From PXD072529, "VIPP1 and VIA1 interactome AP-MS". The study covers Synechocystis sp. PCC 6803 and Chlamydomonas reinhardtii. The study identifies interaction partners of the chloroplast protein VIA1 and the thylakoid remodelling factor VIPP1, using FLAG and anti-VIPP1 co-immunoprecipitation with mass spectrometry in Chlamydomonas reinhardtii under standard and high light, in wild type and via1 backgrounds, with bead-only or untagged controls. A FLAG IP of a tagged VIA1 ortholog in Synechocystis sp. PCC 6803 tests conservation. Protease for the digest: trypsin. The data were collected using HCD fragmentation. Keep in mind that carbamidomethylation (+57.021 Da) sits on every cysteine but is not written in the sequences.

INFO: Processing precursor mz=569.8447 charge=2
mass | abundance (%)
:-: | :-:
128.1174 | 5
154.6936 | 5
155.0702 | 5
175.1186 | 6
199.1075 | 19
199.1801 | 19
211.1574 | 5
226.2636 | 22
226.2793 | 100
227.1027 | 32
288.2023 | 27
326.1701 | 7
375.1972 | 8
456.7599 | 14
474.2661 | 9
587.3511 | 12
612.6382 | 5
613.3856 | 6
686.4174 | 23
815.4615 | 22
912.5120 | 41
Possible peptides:
  LIPEVLADLR, probability 0.50
  LLPEVLADLR, probability 0.50
The sequence fits with Ile and with Leu.
Ions assigned, taking the likeliest candidate: 912.51 y8; 227.10 int PE; 288.20 y2; 686.42 y6; 815.46 y7; 199.11 int PE-28; 199.18 a2; 456.76 y8(2+); 587.35 y5; 474.27 y4; 326.17 int PEV; 175.12 y1